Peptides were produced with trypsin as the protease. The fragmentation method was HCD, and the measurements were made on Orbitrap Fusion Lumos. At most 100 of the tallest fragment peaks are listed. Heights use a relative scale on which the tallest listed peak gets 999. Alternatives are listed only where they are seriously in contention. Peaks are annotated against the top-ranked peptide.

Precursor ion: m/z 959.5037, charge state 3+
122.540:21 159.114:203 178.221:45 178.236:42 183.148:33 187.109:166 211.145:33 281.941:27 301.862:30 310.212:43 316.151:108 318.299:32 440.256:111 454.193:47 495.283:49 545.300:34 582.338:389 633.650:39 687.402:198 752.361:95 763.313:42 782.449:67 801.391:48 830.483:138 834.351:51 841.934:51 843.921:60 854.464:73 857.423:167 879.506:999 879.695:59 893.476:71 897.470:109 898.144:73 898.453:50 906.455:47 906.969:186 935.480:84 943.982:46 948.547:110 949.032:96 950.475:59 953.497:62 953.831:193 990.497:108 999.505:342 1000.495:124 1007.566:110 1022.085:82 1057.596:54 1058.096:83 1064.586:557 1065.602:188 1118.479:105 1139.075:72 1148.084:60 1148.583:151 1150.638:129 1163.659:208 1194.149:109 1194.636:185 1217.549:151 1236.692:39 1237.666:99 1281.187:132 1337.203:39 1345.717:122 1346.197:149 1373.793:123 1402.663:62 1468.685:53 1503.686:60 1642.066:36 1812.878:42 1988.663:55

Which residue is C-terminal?
Arginine [R].

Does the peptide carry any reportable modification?
Negative.

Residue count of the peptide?
The peptide has 29 residues.

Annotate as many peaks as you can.
582.338 (y6), 782.449 (y8 +SI), 879.506 (y9 +P), 440.256 (y9(2+)), 1007.566 (y10 +Q), 1064.586 (y11 +G), 1163.659 (y12 +V), 1373.793 (y14 +PI), 687.402 (y14(2+)), 830.483 (y17(2+) +GKT), 948.547 (y19(2+) +HV), 1022.085 (y20(2+) +F), 1057.596 (y21(2+) +A), 1150.638 (y23(2+) +GE), 1194.149 (y24(2+) +S), 1237.666 (y25(2+) +S), 1281.187 (y26(2+) +S), 1345.717 (y27(2+) +E), 897.470 (y27(3+)), 187.109 (b2 +SV), 316.151 (b3 +E), 763.313 (b8), 834.351 (b9 +A), 1118.479 (b11 +FH), 1217.549 (b12 +V), 1402.663 (b14 +GK), 752.361 (b15(2+) +T), 857.423 (b17(2+) +PI), 906.969 (b18(2+) +V), 935.480 (b19(2+) +G), 999.505 (b20(2+) +Q), 1148.084 (b23(2+) +PSI), 495.283 (y10-18(2+)), 1337.203 (y27-17(2+)), 898.453 (b18-17(2+)), 990.497 (b20-18(2+)), 1139.075 (b23-18(2+)), 159.114 (a2), 953.497 (precursor-18(3+)), 953.831 (precursor-17(3+)), 183.148 (int(PI-28)), 211.145 (int(PI)), 310.212 (int(PIV)), 1058.096 (y21(2+) isotope), 1148.583 (b23(2+) isotope)

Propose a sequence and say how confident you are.
SVESSSGEAFHVGKTPIVGQPSIPGGPVR
ID confidence: very high
Competing matches: -